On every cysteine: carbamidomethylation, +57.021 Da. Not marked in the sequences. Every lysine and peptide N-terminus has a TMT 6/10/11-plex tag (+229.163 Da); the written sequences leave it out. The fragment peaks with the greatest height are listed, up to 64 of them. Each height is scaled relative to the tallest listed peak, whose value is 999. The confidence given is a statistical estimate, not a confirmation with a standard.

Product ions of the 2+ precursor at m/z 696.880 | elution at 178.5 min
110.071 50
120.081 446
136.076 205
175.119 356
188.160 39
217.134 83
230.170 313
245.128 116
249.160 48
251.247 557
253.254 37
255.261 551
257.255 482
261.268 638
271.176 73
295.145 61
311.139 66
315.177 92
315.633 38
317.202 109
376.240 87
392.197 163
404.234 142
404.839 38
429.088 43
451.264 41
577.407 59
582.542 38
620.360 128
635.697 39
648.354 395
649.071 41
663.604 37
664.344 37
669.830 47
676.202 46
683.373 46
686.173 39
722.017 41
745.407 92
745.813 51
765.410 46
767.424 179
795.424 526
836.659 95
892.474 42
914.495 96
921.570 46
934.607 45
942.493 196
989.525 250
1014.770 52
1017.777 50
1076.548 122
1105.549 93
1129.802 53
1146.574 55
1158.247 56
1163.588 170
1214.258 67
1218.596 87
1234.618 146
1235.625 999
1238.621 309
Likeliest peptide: SSPFFFYLR
How sure: firm, 99%
Calculated monoisotopic mass: 1391.7441 Da | Matched intensity: 41% | Bonds covered: 8 of 8 | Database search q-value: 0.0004 | Order not shown by the fragments: none
Fragment assignments:
795.42	b5
120.08	imm F
648.35	b4
175.12	y1
230.17	intact tag
989.53	y7
136.08	imm Y
942.49	b6
767.42	a5
392.20	internal-PFF
404.23	b2
620.36	a4
1076.55	y8
317.20	b1
914.50	a6
1105.55	b7
745.41	y5
376.24	a2
271.18	y2-NH3
892.47	y6
451.26	y3

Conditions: The sample originates from Mytilus galloprovincialis. Conditions of this sample: run type: fraction series; material: gills; mixed conditions: control, solvent control (acetone) and TDCPP 10 µg/L at 7 and 28 days; extract: high pH reversed-phase peptide fraction; fraction: fraction 8. Proteolysis was carried out with trypsin. Measurements were performed with LTQ Orbitrap Elite as the instrument.